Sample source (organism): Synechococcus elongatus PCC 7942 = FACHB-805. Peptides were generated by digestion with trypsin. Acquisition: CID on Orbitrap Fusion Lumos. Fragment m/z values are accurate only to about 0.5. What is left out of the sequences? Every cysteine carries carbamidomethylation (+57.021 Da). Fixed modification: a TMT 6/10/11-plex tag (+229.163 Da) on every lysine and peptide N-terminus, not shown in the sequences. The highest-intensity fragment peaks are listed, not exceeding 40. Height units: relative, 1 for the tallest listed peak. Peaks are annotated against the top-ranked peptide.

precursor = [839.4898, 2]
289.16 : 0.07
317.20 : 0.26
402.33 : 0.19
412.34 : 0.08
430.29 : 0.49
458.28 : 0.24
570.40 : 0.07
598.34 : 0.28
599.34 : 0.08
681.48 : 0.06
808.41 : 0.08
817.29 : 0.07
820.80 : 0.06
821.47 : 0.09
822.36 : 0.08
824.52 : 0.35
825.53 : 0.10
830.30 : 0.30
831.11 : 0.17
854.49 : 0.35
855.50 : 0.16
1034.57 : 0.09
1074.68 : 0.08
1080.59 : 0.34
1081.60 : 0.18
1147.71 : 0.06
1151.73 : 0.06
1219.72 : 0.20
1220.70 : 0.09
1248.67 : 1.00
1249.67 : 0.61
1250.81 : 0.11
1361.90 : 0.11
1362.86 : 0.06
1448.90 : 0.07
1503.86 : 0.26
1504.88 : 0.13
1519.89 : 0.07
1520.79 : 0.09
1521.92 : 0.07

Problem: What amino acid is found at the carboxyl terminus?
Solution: That is arginine (R).

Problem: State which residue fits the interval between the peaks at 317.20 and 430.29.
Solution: The residue mass of leucine or isoleucine (L/I) is 113.08, which matches the gap of 113.09.

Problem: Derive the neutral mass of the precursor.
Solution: 1676.965 Da, which is the difference m/z − 1.00728 multiplied by 2.

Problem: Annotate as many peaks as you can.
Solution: 1248.67 y11; 1249.67 y11 iso1; 430.29 b2; 824.52 b6; 854.49 y7; 1080.59 y9; 830.30 precursor-18^2+; 598.34 b4; 317.20 b1; 1503.86 b12; 402.33 a2; 1081.60 y9 iso1; 855.50 y7 iso1; 1504.88 b12 iso1; 1361.90 y12; 825.53 b6 iso1; 1034.57 b8; 412.34 b2-18; 599.34 b4 iso1; 289.16 a1; 570.40 a4; 1362.86 y12 iso1; 1151.73 y10; 1147.71 b9; 681.48 y12^2+

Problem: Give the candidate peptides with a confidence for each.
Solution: SLPAPEPILQLDR
How sure: 0.99
Runners-up: none found

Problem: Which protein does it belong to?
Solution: Long-chain-fatty-acid CoA ligase (Synpcc7942_0918, Q31PS1), residues 191 to 203; the same sequence is also encoded elsewhere (other genes: 1).